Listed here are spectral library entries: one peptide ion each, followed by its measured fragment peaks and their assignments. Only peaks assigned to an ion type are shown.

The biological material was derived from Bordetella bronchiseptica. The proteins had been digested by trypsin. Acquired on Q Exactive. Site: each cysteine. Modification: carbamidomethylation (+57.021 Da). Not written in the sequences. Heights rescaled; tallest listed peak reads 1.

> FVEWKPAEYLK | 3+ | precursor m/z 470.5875
(102.055,0.023) "immonium E"|(120.081,1.000) "immonium F"|
(129.102,0.384) "y1-H2O"|(130.086,0.070) "y1-NH3"|
(136.076,0.052) "immonium Y"|(147.113,0.076) "y1"|
(159.092,0.114) "immonium W"|(169.097,0.034) "internal-PA"|
(201.122,0.029) "internal-VE-CO"|(219.149,0.232) "a2"|
(229.117,0.025) "internal-VE"|(247.144,0.040) "b2"|
(260.196,0.043) "y2"|(298.141,0.066) "internal-PAE"|
(423.262,0.018) "y3"|(461.206,0.084) "internal-PAEY"|
(623.340,0.022) "y5"|(720.394,0.179) "y6"
Reliability: almost certain, 99%